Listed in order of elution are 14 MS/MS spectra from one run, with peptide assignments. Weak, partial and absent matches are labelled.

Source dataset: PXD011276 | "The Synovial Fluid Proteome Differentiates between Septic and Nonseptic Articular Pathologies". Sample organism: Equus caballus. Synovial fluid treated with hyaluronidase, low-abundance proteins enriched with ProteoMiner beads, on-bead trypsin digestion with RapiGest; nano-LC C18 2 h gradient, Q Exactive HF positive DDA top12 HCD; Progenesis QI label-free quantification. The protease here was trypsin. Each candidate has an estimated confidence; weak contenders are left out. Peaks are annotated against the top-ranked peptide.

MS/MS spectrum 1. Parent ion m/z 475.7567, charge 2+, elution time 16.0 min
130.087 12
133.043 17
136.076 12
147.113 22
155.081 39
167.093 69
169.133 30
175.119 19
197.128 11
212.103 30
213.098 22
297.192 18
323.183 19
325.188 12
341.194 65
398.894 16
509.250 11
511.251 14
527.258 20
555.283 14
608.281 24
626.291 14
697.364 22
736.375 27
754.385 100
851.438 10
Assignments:
y7 754.385
y2 341.194
internal PG 155.081
internal PGG 212.103
a2 169.133
y7-H2O 736.375
y6 697.364
y1 147.113
y4 527.258
y2-H2O 323.183
internal PGGLAD 511.251
y1-NH3 130.087
internal PGGL 325.188
b2 197.128
y4-H2O 509.250
y8 851.438
Best hit: VPGGLADH[Carbamidomethyl]K (prob. 75%)
Neutral mass: 949.499 Da

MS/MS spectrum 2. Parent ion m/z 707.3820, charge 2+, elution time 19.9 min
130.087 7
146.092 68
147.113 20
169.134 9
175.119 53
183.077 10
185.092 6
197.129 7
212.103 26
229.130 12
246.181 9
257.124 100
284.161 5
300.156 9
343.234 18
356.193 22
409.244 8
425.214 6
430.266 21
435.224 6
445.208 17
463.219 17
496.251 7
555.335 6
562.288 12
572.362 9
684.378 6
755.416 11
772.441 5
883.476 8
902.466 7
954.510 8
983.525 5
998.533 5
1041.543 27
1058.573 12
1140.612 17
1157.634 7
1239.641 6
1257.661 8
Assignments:
b2 257.124
y1 175.119
y9-NH3 1041.543
b3 356.193
y10-NH3 1140.612
y9 1058.573
a2 229.130
y6-NH3 755.416
y4 572.362
y7-NH3 883.476
y8-NH3 954.510
y10 1157.634
b5-H2O 496.251
b11 1239.641
b4-H2O 425.214
y4-NH3 555.335
y5-NH3 684.378
y6 772.441
Best hit: [Carbamidomethyl]-AQVSAQAEQLRR (prob. 40%)
Neutral mass: 1412.749 Da

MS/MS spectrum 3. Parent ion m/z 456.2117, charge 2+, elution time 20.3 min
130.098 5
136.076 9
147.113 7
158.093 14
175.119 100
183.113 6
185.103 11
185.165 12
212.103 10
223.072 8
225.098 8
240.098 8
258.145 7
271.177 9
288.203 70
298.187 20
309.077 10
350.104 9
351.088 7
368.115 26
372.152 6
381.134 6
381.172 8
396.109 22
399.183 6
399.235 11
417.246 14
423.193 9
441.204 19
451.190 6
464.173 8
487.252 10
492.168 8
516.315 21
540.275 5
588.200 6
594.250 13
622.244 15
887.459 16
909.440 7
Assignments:
y1 175.119
y2 288.203
a3 368.115
b3 396.109
y4 516.315
y3 417.246
y1-NH3 158.093
y3-H2O 399.235
y2-NH3 271.177
internal E[Cation:Al]QV 381.134
Best hit: NEQVEIR with an aluminium ion in place of three protons (+23.958 Da); the site is not settled (prob. 90%)
Neutral mass: 910.409 Da

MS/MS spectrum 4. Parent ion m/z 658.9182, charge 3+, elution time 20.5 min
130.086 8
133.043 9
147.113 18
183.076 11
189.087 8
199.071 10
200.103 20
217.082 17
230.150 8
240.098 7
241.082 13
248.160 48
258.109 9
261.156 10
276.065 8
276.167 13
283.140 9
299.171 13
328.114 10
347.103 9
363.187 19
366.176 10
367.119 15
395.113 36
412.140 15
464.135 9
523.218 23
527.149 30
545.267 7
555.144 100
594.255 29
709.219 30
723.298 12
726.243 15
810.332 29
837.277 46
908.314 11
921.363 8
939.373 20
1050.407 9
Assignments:
b5 555.144
y2 248.160
b8 837.277
b4 395.113
a5 527.149
b7 709.219
y7 810.332
y5 594.255
y4 523.218
internal QA 200.103
y8 939.373
y3 363.187
y1 147.113
internal ES 217.082
a4 367.119
internal GGHC[Carbamidomethyl] 412.140
y6 723.298
b9 908.314
internal ES-H2O 199.071
internal PGQ 283.140
internal QE 258.109
y9-NH3 1050.407
imm(C(cam)) 133.043
internal AC[Carbamidomethyl]D 347.103
y8-H2O 921.363
y2-H2O 230.150
internal ES-CO 189.087
internal C[Carbamidomethyl]D 276.065
y1-NH3 130.086
internal QE-H2O 240.098
Best hit: C[Pyro-carbamidomethyl]GGHC[Carbamidomethyl]PGQAQESEAC[Carbamidomethyl]DTK (prob. 70%)
Neutral mass: 1973.733 Da

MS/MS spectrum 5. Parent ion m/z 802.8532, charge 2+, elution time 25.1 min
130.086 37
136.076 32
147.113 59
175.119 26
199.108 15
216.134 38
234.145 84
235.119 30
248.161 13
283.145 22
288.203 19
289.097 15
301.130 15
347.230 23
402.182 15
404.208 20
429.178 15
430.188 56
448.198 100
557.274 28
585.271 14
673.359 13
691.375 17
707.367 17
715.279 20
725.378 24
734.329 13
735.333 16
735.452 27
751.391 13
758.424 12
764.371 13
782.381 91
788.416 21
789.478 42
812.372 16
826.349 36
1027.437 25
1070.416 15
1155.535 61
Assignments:
b3 448.198
y2 234.145
y1 147.113
b3-H2O 430.188
y2-H2O 216.134
y1-NH3 130.086
b6 826.349
imm(Y) 136.076
internal HP 235.119
y3 347.230
a2 283.145
internal YH 301.130
b8 1070.416
Best hit: FYHPEKEDGMLSK with an aluminium ion in place of three protons (+23.958 Da) (unlocalised) (prob. 90%)
Species: Equus caballus
Neutral mass: 1603.692 Da

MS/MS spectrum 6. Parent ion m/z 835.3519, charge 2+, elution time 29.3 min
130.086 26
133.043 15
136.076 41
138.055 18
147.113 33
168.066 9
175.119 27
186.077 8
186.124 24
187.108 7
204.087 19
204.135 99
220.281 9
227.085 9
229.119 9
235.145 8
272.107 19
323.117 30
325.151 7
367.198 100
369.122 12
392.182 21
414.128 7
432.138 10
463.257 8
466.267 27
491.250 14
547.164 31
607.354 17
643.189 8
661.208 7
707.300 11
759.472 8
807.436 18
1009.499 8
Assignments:
y3 367.198
y2 204.135
imm(Y) 136.076
y1 147.113
b4 547.164
y4 466.267
y1-NH3 130.086
y2-H2O 186.124
b2 272.107
y8 807.436
imm(C(cam)) 133.043
b3 432.138
y10 1009.499
y2-NH3 187.108
b5 661.208
b3-H2O 414.128
Best hit: C[Pyro-carbamidomethyl]KC[Carbamidomethyl]DNSDGNGLVYGK (prob. 75%)
Neutral mass: 1668.689 Da

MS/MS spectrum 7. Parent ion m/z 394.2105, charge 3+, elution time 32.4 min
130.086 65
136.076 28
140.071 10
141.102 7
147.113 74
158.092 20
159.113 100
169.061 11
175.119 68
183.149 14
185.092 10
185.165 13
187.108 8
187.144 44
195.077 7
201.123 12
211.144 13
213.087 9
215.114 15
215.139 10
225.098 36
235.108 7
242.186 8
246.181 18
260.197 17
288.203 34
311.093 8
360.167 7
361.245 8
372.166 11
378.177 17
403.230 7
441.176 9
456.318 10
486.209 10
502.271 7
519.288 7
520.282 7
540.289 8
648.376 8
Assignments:
y1 147.113
y1-NH3 130.086
y2 246.181
y4 456.318
b2-NH3 213.087
y9^2 540.289
Best hit: TQEQLTPLVK plus an aluminium ion in place of three protons (+23.958 Da), site not determined (prob. 40%)
Neutral mass: 1179.610 Da

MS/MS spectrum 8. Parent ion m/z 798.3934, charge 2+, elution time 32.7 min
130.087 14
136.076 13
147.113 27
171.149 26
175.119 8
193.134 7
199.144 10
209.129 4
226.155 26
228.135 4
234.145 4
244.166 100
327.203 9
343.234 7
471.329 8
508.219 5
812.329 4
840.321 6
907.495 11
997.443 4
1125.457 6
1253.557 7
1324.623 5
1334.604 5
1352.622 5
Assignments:
y2 244.166
y1 147.113
a2 171.149
y2-H2O 226.155
y1-NH3 130.087
b2 199.144
b3 327.203
y4 471.329
y3 343.234
b11 1253.557
b10 1125.457
b7 840.321
a12 1324.623
b12-H2O 1334.604
b12 1352.622
internal VQ 228.135
a7 812.329
Best hit: VVQC[Carbamidomethyl]SDLGLDKVPK with a calcium ion in place of two protons (+37.947 Da) (unlocalised) (prob. 90%)
Species: Equus caballus
Neutral mass: 1594.772 Da

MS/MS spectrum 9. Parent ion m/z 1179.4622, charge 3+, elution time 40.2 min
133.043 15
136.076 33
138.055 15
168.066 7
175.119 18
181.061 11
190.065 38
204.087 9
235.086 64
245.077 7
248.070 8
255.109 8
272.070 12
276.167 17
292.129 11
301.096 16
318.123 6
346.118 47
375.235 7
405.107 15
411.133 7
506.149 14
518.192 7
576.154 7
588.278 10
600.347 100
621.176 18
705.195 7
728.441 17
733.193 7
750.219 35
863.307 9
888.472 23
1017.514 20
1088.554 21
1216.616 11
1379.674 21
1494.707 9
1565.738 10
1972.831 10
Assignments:
y5 600.347
b2 346.118
a1 190.065
b5 750.219
imm(Y) 136.076
y7 888.472
y9 1088.554
y11 1379.674
y8 1017.514
y1 175.119
b4 621.176
y2 276.167
y6 728.441
internal C[Carbamidomethyl]DE 405.107
imm(C(cam)) 133.043
b3 506.149
y10 1216.616
internal YQ 292.129
y13 1565.738
y16 1972.831
b6 863.307
y12 1494.707
internal C[Carbamidomethyl]S 248.070
internal C[Carbamidomethyl]SY 411.133
y3 375.235
b5-NH3 733.193
internal DE 245.077
internal C[Carbamidomethyl]DEL 518.192
a2 318.123
Best hit: [Carbamidomethyl]-C[Carbamidomethyl]QC[Carbamidomethyl]DELC[Carbamidomethyl]SYYQSC[Carbamidomethyl]C[Carbamidomethyl]ADYQAEC[Carbamidomethyl]KPQVTR (prob. 75%)
Neutral mass: 3535.365 Da

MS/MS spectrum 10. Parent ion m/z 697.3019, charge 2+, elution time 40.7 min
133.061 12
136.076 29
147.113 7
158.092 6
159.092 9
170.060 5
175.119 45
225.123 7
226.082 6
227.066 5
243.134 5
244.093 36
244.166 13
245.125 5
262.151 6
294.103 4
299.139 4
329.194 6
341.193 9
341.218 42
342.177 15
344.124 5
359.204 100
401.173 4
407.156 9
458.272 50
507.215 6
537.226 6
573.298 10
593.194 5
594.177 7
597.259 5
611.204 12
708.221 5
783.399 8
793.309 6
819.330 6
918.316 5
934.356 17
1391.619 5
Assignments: none
Best hit: none found
Neutral mass: 1392.589 Da

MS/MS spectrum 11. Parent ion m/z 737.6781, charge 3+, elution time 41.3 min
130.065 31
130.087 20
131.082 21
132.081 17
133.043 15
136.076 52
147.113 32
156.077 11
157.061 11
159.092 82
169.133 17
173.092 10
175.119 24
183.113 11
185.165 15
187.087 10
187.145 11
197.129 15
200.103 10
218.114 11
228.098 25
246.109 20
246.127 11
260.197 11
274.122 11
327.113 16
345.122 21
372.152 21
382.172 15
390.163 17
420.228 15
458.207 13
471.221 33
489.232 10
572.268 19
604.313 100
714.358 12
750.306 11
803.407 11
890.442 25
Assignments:
y5 604.313
imm(W) 159.092
b5-H2O 471.221
y1 147.113
b2-H2O 228.098
y8 890.442
internal PSC[Carbamidomethyl] 345.122
a1 131.082
b4-H2O 372.152
b2 246.109
y1-NH3 130.087
b6-H2O 572.268
b4 390.163
internal PSC[Carbamidomethyl]-H2O 327.113
imm(C(cam)) 133.043
y3 420.228
internal PSC[Carbamidomethyl]I 458.207
y6-H2O 714.358
y2 260.197
y7 803.407
internal C[Carbamidomethyl]L-CO 246.127
a2 218.114
b7 750.306
internal C[Carbamidomethyl]L 274.122
internal AQ 200.103
b5 489.232
Best hit: [Carbamidomethyl]-TSGSVTC[Carbamidomethyl]LQSGWSAQPSC[Carbamidomethyl]IK (prob. 70%)
Neutral mass: 2210.012 Da

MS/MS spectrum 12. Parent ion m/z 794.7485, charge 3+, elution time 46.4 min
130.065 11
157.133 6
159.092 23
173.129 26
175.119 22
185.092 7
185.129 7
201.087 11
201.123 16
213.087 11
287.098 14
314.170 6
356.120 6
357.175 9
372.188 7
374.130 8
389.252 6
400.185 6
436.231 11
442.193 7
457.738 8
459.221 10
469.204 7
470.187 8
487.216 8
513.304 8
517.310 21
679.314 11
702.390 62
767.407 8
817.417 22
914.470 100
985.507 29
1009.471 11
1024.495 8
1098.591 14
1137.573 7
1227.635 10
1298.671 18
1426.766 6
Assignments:
y9 914.470
y7 702.390
y10 985.507
a2 173.129
y1 175.119
y8 817.417
y5 517.310
y13 1298.671
b2 201.123
internal NGN[Deamidated] 287.098
y11 1098.591
internal AE 201.087
internal PD 213.087
y12 1227.635
a5 459.221
internal N[Deamidated]IQ 357.175
b5 487.216
y9^2 457.738
b5-NH3 470.187
internal SNGN[Deamidated] 374.130
internal LA 185.129
internal PD-CO 185.092
b5-H2O 469.204
b4 372.188
y14 1426.766
internal NGN[Deamidated]I 400.185
internal LA-CO 157.133
y3 389.252
internal AEL 314.170
Best hit: ISNGN[Deamidated]IQDLKAELAPDGQGATLR (prob. 55%); alternatively ISN[Deamidated]GNIQDLKAELAPDGQGATLR (prob. 45%)
The site of the modification is ambiguous.
Neutral mass: 2381.224 Da

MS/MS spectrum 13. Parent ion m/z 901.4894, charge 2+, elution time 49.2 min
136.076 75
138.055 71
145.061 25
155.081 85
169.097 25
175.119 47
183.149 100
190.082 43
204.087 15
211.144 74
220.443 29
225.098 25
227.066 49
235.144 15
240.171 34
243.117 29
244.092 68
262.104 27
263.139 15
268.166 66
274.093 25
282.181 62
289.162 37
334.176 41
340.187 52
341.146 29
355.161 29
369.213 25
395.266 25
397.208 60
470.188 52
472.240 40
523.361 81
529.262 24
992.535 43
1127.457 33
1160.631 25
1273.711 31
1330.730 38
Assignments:
b5 523.361
y2-H2O 244.092
internal LGP 268.166
internal PLA 282.181
internal ALPD 397.208
internal PLE 340.187
internal PDQE 470.188
b9 992.535
y4 472.240
b13 1330.730
b12 1273.711
internal PDQ 341.146
internal QEP 355.161
y2 262.104
internal PLAL 395.266
b11 1160.631
y5 529.262
Best hit: KPLALPDQEPALGPLEN (prob. 90%)
Modifications: none
Matched intensity: 45%
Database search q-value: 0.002
Species: Equus caballus
Neutral mass: 1800.964 Da
Order not fixed by the main ion series: K1-L5, P6-E9, P10-A11, P14-L15, E16-N17

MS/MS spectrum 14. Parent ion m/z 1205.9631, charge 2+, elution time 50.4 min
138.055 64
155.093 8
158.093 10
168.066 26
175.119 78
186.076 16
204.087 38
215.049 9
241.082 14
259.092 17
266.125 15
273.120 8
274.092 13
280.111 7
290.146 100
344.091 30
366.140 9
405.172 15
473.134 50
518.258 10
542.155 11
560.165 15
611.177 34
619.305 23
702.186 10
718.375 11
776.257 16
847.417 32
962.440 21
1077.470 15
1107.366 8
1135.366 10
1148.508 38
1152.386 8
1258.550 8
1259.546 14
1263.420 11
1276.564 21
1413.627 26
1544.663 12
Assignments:
y2 290.146
y1 175.119
b4 473.134
y10 1148.508
y7 847.417
b3 344.091
y12 1413.627
y5 619.305
y11 1276.564
y8 962.440
internal EE 259.092
y9 1077.470
internal HQ 266.125
b5 560.165
y3 405.172
y11-NH3 1259.546
internal EE-H2O 241.082
y13 1544.663
y6 718.375
b10 1263.420
b5-H2O 542.155
b9 1135.366
b6-H2O 702.186
y4 518.258
y1-NH3 158.093
b2 215.049
y11-H2O 1258.550
a9 1107.366
y2-NH3 273.120
Best hit: C[Pyro-carbamidomethyl]AEESC[Carbamidomethyl]FMHQADDEVTLDDR (prob. 75%)
Neutral mass: 2409.912 Da